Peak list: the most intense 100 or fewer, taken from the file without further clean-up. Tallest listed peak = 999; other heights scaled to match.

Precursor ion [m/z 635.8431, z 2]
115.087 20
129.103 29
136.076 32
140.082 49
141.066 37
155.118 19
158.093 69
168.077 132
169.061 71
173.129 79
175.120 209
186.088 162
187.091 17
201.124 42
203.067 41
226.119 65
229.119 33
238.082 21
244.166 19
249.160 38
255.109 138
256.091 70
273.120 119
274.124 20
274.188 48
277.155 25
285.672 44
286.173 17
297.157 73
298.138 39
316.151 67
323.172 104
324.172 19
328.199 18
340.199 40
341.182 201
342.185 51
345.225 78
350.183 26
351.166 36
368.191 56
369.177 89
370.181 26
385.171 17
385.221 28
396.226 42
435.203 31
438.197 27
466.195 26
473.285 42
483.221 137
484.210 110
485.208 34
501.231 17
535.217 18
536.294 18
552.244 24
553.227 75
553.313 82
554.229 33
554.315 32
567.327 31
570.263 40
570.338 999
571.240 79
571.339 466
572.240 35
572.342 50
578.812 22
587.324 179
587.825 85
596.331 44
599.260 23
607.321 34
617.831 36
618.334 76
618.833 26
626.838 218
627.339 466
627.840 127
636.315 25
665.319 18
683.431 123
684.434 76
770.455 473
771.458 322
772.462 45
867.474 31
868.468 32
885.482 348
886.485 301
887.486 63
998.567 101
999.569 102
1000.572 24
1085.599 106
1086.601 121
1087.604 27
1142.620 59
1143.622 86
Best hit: QGSLDSLPQAVR
Conf.: very strong
Modified residues: none; Monoisotopic mass: 1269.6677 Da; Error: +3.1 ppm; Explained intensity: 69%; Bond coverage: 10 of 11; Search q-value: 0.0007; Protein match: Phosphoenolpyruvate carboxykinase, cytosolic [GTP] (PCK1, P35558); Species: Homo sapiens; Neutral mass: 1269.672 Da; Specificity: one end was not made by the enzyme; Order not shown by the fragments: S6-L7
Ion assignments: 175.120 y1 +R; 274.188 y2 +V; 345.225 y3 +A; 473.285 y4 +Q; 570.338 y5 +P; 770.455 y7 +SL; 885.482 y8 +D; 998.567 y9 +L; 1085.599 y10 +S; 1142.620 y11 +G; 186.088 b2 +QG; 273.120 b3 +S; 501.231 b5 +LD; 328.199 y3-NH3; 553.313 y5-NH3; 867.474 y8-H2O; 168.077 b2-H2O; 169.061 b2-NH3; 255.109 b3-H2O; 256.091 b3-NH3; 368.191 b4-H2O; 369.177 b4-NH3; 483.221 b5-H2O; 484.210 b5-NH3; 571.240 b6-NH3; 158.093 a2; 626.838 precursor-H2O^2; 173.129 internal-SL-CO; 201.124 internal-SL; 203.067 internal-DS; 226.119 internal-PQ; 229.119 internal-LD; 297.157 internal-PQA; 316.151 internal-SLD; 396.226 internal-PQAV; 187.091 b2 13C; 274.124 b3 13C; 370.181 b4-NH3 13C; 554.315 y5-NH3 13C; 571.339 y5 13C; 572.240 b6-NH3 13C; 572.342 y5 13C2; 771.458 y7 13C; 772.462 y7 13C2; 886.485 y8 13C; 887.486 y8 13C2; 999.569 y9 13C; 1000.572 y9 13C2; 1086.601 y10 13C; 1087.604 y10 13C2

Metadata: The biological source of the sample is Homo sapiens. Proteins were cut into peptides with trypsin. The instrument in this experiment was Q Exactive; ions were fragmented by HCD.